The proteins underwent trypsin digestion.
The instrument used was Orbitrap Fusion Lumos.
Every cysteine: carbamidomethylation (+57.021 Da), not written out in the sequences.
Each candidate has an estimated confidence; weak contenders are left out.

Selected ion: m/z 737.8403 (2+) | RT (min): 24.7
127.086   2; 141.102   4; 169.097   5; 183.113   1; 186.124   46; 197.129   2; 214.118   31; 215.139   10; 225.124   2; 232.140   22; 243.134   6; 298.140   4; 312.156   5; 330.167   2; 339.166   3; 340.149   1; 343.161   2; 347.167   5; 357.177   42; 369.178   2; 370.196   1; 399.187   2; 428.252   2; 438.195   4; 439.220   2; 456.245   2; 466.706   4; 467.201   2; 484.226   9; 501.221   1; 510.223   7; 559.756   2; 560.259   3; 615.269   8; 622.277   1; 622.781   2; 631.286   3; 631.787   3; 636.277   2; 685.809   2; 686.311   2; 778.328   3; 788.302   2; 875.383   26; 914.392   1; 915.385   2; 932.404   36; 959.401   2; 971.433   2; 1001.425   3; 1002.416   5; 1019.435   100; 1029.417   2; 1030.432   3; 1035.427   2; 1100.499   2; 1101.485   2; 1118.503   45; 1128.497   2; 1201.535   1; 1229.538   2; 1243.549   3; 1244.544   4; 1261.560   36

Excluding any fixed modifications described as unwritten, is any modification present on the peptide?
Yes, it is modified: methylation on E3.

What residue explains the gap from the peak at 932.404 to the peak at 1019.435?
Gap of 87.031 observed, consistent with residue mass 87.032 for serine (S).

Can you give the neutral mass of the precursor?
Mass (neutral) 1473.666 Da, computed as (m/z − 1.00728) × 2.

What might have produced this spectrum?
NVE[Methyl]VSGPYMHDGR, 0.90

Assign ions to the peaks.
y2 = 232.140 | y3 = 347.167 | y4 = 484.226 | y5 = 615.269 | y6 = 778.328 | y7 = 875.383 | y7²⁺ = 438.195 | y8 = 932.404 | y8²⁺ = 466.706 | y9 = 1019.435 | y9²⁺ = 510.223 | y10 = 1118.503 | y10²⁺ = 559.756 | y11 = 1261.560 | y11²⁺ = 631.286 | b2 = 214.118 | b3 = 357.177 | b4 = 456.245 | b11 = 1243.549 | b11²⁺ = 622.277 | y4-NH3 = 467.201 | y8-H2O = 914.392 | y8-NH3 = 915.385 | y9-H2O = 1001.425 | y9-NH3 = 1002.416 | y9-H2O²⁺ = 501.221 | y10-H2O = 1100.499 | y10-NH3 = 1101.485 | y11-NH3 = 1244.544 | b3-H2O = 339.166 | b3-NH3 = 340.149 | b4-NH3 = 439.220 | a2 = 186.124 | a4 = 428.252 | int(VE[Methyl]-CO) = 215.139 | int(VE[Methyl]-H2O) = 225.124 | int(VE[Methyl]) = 243.134 | int(E[Methyl]VS-H2O) = 312.156 | int(E[Methyl]VS) = 330.167 | y11²⁺ 13C = 631.787

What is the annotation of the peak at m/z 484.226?
The annotation at m/z 484.226 is y4, which stands for the last 4 residues (HDGR), charge 1+.